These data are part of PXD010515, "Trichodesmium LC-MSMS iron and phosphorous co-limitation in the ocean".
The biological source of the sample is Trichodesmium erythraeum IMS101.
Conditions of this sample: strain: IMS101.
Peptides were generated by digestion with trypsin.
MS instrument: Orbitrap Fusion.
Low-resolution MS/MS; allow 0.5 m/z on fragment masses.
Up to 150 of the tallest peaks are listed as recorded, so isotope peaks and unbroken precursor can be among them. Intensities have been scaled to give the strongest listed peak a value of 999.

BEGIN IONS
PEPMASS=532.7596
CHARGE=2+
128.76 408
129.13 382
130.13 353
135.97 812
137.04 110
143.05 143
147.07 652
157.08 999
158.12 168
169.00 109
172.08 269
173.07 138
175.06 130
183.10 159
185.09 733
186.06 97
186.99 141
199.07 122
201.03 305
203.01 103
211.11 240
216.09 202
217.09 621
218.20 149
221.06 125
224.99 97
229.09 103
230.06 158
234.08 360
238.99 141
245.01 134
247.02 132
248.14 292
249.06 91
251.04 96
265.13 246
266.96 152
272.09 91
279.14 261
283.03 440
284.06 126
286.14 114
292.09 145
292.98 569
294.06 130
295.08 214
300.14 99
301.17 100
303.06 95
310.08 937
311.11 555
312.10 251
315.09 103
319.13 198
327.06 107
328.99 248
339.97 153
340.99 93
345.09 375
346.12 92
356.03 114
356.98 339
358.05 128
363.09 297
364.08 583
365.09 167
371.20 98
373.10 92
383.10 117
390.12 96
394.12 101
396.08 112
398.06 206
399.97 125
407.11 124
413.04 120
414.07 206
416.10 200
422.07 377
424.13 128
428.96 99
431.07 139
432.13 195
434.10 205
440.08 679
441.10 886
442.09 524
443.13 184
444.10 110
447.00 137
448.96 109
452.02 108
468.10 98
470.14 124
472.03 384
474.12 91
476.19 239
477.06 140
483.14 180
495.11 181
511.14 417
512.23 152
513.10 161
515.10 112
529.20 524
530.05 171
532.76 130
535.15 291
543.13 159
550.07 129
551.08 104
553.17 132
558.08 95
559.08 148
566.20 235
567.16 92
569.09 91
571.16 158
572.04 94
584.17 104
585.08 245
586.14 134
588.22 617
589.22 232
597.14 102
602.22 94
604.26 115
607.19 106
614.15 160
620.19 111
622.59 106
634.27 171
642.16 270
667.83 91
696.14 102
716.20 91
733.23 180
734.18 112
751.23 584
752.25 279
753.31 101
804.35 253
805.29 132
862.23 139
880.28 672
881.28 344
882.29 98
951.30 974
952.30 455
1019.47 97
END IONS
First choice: IAEYFMYK
Match confidence: 0.99
Chemical formula: C52H73N9O13S; Monoisotopic mass: 1063.5049 Da; Intensity explained: 27%; Bonds covered: 7 of 7; Precursor neutral mass: 1063.505 Da
Fragment matches: 135.97 -> Y immonium, 147.07 -> y1, 157.08 -> a2, 185.09 -> b2, 292.09 -> y2-H2O, 310.08 -> y2, 424.13 -> y3-NH3, 441.10 -> y3, 588.22 -> y4, 589.22 -> y4 isotope, 751.23 -> y5, 752.25 -> y5 isotope, 880.28 -> y6, 881.28 -> y6 isotope, 951.30 -> y7, 952.30 -> y7 isotope